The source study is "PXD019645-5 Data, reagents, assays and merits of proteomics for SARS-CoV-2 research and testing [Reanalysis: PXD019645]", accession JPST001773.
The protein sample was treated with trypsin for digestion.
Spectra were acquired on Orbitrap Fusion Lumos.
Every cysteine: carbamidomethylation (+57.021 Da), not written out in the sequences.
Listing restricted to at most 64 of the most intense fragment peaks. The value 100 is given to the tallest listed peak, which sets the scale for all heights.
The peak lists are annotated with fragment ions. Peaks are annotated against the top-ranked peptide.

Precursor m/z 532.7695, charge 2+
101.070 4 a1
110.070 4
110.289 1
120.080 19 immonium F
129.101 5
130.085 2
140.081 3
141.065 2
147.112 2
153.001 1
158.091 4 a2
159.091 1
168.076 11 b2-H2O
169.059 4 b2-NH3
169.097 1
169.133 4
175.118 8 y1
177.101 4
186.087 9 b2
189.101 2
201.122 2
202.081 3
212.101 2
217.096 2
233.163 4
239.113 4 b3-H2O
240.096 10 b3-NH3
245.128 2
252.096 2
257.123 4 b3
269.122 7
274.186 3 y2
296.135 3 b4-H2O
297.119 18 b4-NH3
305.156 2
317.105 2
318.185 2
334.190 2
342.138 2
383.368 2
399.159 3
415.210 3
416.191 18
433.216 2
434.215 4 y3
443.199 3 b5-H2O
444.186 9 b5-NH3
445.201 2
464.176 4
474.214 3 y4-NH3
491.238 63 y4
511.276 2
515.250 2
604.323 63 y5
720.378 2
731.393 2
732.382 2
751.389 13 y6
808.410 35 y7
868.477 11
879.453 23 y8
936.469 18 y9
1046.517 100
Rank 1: QGAGFLGCVR (confident, 99%)
Chemical formula: C45H73N15O13S | Precursor error: +1.1 ppm | Bonds covered: 9 of 9 | Measured neutral mass: 1063.524 Da | Order taken from the database: none